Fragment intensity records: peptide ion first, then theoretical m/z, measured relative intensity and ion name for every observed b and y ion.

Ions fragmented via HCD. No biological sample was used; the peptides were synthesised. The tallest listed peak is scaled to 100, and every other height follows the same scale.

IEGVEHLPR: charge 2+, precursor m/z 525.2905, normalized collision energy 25
```
175.119=3 = y1
243.134=42 = b2
261.661=2 = y4^2
272.172=29 = y2
300.155=17 = b3
326.182=4 = y5^2
375.716=4 = y6^2
385.256=15 = y3
399.224=9 = b4
404.227=100 = y7^2
468.749=68 = y8^2
522.315=32 = y4
528.266=6 = b5
651.357=44 = y5
665.325=11 = b6
750.426=8 = y6
778.409=16 = b7
807.447=80 = y7
936.490=18 = y8
```

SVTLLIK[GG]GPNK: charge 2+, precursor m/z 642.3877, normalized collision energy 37
```
147.113=93 = y1
187.108=100 = b2
261.156=52 = y2
288.155=69 = b3
401.239=25 = b4
415.230=27 = y4
657.368=93 = y5
770.452=75 = y6
883.536=66 = y7
996.620=30 = y8
1097.668=21 = y9
```

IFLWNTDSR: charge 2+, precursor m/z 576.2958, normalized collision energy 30
```
175.119=2 = y1
261.160=77 = b2
262.151=24 = y2
374.244=12 = b3
377.178=3 = y3
389.678=3 = y6^2
446.220=5 = y7^2
478.226=8 = y4
519.754=4 = y8^2
560.323=3 = b4
592.269=49 = y5
778.348=89 = y6
891.432=100 = y7
1038.500=23 = y8
```

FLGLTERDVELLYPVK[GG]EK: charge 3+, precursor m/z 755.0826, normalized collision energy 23
```
147.113=2 = y1
261.160=8 = b2
276.155=1 = y2
318.181=3 = b3
357.711=20 = y5^2
431.265=2 = b4
439.243=21 = y6^2
495.785=3 = y7^2
516.280=2 = b9^2
518.293=3 = y3
552.327=4 = y8^2
580.801=21 = b10^2
617.362=4 = y4
637.343=62 = b11^2
693.885=40 = b12^2
714.414=100 = y5
775.417=18 = b13^2
866.467=2 = y13^2
877.478=46 = y6
916.991=9 = y14^2
932.484=1 = b8
973.533=2 = y15^2
990.562=11 = y7
1002.044=34 = y16^2
1031.552=2 = b9
1058.586=2 = y17^2
1059.068=3 = b17^2
1103.646=3 = y8
1160.595=10 = b10
1232.688=1 = y9
1273.679=14 = b11
1386.763=13 = b12
1549.826=5 = b13
```

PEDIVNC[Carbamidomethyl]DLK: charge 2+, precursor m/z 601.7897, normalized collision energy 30
```
147.113=23 = y1
227.103=65 = b2
260.197=38 = y2
342.130=91 = b3
375.224=8 = y3
455.214=35 = b4
535.254=17 = y4
554.282=13 = b5
649.297=51 = y5
668.325=4 = b6
748.366=67 = y6
861.450=25 = y7
943.383=18 = b8
976.477=100 = y8
1105.519=59 = y9
```

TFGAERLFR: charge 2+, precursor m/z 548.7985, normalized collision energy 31
```
175.119=100 = y1
249.123=31 = b2
296.190=40 = y4^2
306.145=17 = b3
322.187=35 = y2
424.741=14 = y7^2
435.271=9 = y3
498.275=17 = y8^2
591.373=7 = y4
662.326=7 = b6
848.474=12 = y7
922.478=29 = b8
```

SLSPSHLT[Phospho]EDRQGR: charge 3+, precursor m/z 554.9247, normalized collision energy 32
```
175.119=9 = y1
201.123=100 = b2
258.654=13 = y4^2
288.155=27 = b3
316.167=22 = y5^2
360.199=7 = y3
380.688=12 = y6^2
596.267=22 = y9^2
688.309=38 = y11^2
731.825=43 = y12^2
```

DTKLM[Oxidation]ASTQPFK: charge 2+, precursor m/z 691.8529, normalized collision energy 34
```
147.113=37 = y1
217.082=7 = b2
294.181=16 = y2
345.177=9 = b3
391.234=100 = y3
458.261=28 = b4
463.226=10 = y8^2
519.293=4 = y4
583.816=28 = y10^2
605.296=9 = b5
634.339=18 = y11^2
676.333=5 = b6
707.372=19 = y6
763.365=3 = b7
778.409=35 = y7
864.413=3 = b8
925.445=31 = y8
992.472=10 = b9
1038.529=25 = y9
```

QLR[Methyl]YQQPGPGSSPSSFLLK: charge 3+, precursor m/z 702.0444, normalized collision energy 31
```
147.113=9 = y1
260.197=8 = y2
352.198=10 = b5^2
373.281=4 = y3
396.237=9 = y7^2
412.267=3 = b3
416.227=20 = b6^2
464.754=5 = b7^2
493.264=10 = b8^2
520.349=2 = y4
541.791=2 = b9^2
560.306=55 = y11^2
570.301=2 = b10^2
575.330=9 = b4
588.817=9 = y12^2
607.381=3 = y5
637.343=57 = y13^2
694.413=3 = y6
703.389=32 = b5
791.466=44 = y7
831.447=100 = b6
878.498=19 = y8
965.530=16 = y9
985.521=41 = b8
1022.552=20 = y10
1119.604=46 = y11
1176.626=20 = y12
1273.679=20 = y13
```

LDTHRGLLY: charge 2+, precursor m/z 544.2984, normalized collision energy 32
```
182.081=54 = y1
229.118=29 = b2
295.165=30 = y2
340.677=31 = b6^2
379.719=17 = y6^2
397.219=100 = b7^2
430.243=42 = y7^2
453.761=51 = b8^2
467.225=3 = b4
487.756=29 = y8^2
621.372=27 = y5
623.326=8 = b5
680.347=30 = b6
758.431=38 = y6
793.432=90 = b7
859.478=58 = y7
906.516=28 = b8
974.505=56 = y8
```

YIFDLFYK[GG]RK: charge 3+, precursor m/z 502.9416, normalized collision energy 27
```
277.155=6 = b2
428.245=2 = y5^2
484.787=11 = y6^2
542.301=8 = y7^2
545.352=1 = y3
615.835=100 = y8^2
672.377=17 = y9^2
708.415=3 = y4
855.484=2 = y5
```

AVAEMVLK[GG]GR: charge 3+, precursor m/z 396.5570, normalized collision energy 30
```
171.113=31 = b2
175.119=12 = y1
232.140=29 = y2
242.150=7 = b3
294.185=9 = y4^2
343.719=4 = y5^2
371.193=8 = b4
474.278=59 = y3
502.233=5 = b5
587.362=100 = y4
686.431=50 = y5
817.471=36 = y6
946.514=4 = y7
1017.551=1 = y8
```

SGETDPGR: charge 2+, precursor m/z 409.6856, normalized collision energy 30
```
145.061=19 = b2
175.119=7 = y1
232.140=4 = y2
274.103=8 = b3
329.193=100 = y3
375.151=1 = b4
444.220=8 = y4
545.268=21 = y5
674.310=8 = y6
731.332=6 = y7
```